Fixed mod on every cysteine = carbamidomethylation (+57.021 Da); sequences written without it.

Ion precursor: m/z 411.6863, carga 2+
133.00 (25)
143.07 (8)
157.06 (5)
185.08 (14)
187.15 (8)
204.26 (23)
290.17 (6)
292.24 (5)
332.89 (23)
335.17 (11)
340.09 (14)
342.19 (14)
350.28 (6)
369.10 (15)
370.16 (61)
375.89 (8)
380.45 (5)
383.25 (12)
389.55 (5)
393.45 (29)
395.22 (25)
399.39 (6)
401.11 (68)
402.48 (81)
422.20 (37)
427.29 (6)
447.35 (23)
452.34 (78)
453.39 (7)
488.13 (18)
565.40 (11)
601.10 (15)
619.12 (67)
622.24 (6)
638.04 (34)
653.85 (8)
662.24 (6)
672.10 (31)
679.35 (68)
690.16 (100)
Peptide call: AISESMAN
Match probability: 0.99
Alternative assignments: nothing close
Theoretical neutral mass: 821.3589 Da
Intensity explained: 53%
Bond coverage: 5 of 7
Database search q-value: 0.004
Protein match: Uncharacterized protein (NPIL_72661, A0A8X6MMH5)
Protein positions: 812-819
Precursor neutral mass: 821.358 Da
Residues the ladder does not order: A1-I2, S3-E4
Peaks accounted for: 133.00 (y_1) | 157.06 (a_2) | 185.08 (b_2) | 187.15 (y_2-NH3) | 204.26 (y_2) | 335.17 (y_3) | 383.25 (b_4-H2O) | 401.11 (b_4) | 402.48 (prec-H2O²⁺) | 422.20 (y_4) | 488.13 (b_5) | 601.10 (b_6-H2O) | 619.12 (b_6) | 638.04 (y_6) | 662.24 (a_7) | 690.16 (b_7)

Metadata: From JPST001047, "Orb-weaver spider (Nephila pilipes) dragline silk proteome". Sample organism: Nephila pilipes. Experimental condition: material: dragline silk. Digestion protease: trypsin. Acquisition instrument: LTQ Orbitrap. Fragments were measured at unit resolution, so match them within 0.5 m/z.